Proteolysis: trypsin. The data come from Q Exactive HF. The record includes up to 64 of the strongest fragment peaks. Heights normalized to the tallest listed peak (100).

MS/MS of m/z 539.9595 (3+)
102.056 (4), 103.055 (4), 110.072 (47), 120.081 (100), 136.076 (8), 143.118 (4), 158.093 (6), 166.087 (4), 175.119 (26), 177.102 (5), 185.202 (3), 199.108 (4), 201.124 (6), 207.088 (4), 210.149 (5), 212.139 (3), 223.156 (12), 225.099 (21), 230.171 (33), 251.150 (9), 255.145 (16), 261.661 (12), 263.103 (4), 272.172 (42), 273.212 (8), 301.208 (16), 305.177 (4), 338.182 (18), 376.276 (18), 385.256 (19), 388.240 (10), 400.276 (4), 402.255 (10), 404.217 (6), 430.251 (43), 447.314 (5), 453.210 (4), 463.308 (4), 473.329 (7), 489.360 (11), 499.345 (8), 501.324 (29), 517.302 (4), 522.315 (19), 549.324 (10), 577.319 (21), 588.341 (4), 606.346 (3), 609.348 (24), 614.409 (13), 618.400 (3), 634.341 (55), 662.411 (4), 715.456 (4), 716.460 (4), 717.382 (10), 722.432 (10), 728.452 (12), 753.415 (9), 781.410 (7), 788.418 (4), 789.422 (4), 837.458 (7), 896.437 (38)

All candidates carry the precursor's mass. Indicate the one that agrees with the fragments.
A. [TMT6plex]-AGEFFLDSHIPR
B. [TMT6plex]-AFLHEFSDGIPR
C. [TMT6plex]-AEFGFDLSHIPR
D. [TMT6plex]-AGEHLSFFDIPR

Option C. For the b and y ions, the match counts are 11 for A, 4 for B, 15 for C and 4 for D.

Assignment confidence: very strong
Marked peaks: imm(E) at 102.056, imm(H) at 110.072, imm(F) at 120.081, y1-NH3 at 158.093, y1 at 175.119, int LS at 201.124, int SH-H2O at 207.088, int HI-CO at 223.156, int SH at 225.099, tag ion at 230.171, int HI at 251.150, y2-NH3 at 255.145, y4++ at 261.661, int FD at 263.103, y2 at 272.172, a1 at 273.212, b1 at 301.208, y5++ at 305.177, int LSH at 338.182, y3 at 385.256, a2 at 402.255, b2 at 430.251, int DLSH at 453.210, y4 at 522.315, a3 at 549.324, b3 at 577.319, a4 at 606.346, y5 at 609.348, b4 at 634.341, y6 at 722.432, a5 at 753.415, b5 at 781.410, y7 at 837.458, b6 at 896.437